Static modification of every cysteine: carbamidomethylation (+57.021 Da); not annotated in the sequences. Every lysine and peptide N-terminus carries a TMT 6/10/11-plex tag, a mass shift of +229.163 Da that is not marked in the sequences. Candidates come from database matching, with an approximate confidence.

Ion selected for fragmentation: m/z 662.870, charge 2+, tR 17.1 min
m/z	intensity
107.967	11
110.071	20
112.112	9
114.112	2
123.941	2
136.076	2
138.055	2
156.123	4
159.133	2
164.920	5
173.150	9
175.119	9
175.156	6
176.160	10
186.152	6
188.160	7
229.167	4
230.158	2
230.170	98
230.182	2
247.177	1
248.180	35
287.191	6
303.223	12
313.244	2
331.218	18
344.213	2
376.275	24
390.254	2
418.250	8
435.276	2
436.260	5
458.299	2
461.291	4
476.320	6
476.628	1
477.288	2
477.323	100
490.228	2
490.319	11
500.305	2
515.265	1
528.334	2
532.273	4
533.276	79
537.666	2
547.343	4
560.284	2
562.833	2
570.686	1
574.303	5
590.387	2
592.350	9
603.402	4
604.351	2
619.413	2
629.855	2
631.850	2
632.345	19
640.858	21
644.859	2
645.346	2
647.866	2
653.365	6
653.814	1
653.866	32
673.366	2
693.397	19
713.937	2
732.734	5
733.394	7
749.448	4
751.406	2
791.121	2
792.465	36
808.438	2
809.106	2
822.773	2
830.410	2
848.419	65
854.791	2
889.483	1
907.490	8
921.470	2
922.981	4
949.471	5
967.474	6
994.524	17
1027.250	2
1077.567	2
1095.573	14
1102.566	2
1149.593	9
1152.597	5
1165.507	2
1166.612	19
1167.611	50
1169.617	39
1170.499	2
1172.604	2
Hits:
  TSDVTDTK (0.99)
PTMs: only the fixed ones | Chemical formula: C50[13C]8H99N11[15N]2O21 | Calculated monoisotopic mass: 1323.7288 Da | Intensity explained: 56% | Cleavages seen: 7 of 7 | Measured neutral mass: 1323.725 Da
Fragment assignments:
  477.323 y2
  230.170 whole tag
  533.276 b3
  848.419 b6
  792.465 y5
  653.866 p-18^2
  376.275 y1
  693.397 y4
  632.345 b4
  331.218 b1
  994.524 y7
  303.223 a1
  592.350 y3
  418.250 b2
  907.490 y6
  733.394 b5
  949.471 b7
  604.351 a4
  830.410 b6-18
  390.254 a2
  921.470 a7
  515.265 b3-18
  889.483 y6-18

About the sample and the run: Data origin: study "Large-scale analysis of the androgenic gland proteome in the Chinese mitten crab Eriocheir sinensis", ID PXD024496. Sample origin: Eriocheir sinensis. Androgenic glands ground in liquid nitrogen, sonicated in lysis buffer, proteins digested; peptides likely fractionated and analysed by LC-MS/MS on a Q Exactive HF. Sample details: material: androgenic gland. The peptides come from proteins digested with trypsin. Run on Q Exactive HF, fragmented with HCD.